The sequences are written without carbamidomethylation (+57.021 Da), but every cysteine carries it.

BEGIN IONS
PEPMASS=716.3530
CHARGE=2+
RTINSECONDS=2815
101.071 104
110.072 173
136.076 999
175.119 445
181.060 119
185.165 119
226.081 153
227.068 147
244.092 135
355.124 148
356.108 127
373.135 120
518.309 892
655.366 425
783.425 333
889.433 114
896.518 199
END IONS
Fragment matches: y1 +R 175.12; y4 +PVF 518.31; y5 +H 655.37; y6 +Q 783.43; b2 +QD 244.09; b3 +E 373.14; b2-18 226.08; b2-17 227.07; b3-18 355.12; b3-17 356.11; a1 101.07; immonium H 110.07; immonium Y 136.08
Shortlist:
  QDEYLQHPVFR [99%]
Modifications: none; Chemical formula: C65H94N18O19; Monoisotopic mass: 1430.6943 Da; Mass error: -2.0 ppm; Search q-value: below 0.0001; Stretches of unproven order: Q1-D2, Y4-L5, P8-F10

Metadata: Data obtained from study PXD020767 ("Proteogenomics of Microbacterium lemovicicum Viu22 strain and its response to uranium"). Sample organism: Microbacterium sp. LEw-1055. Sample details: strain: Viu22. Protease: trypsin. Instrument = Q Exactive HF.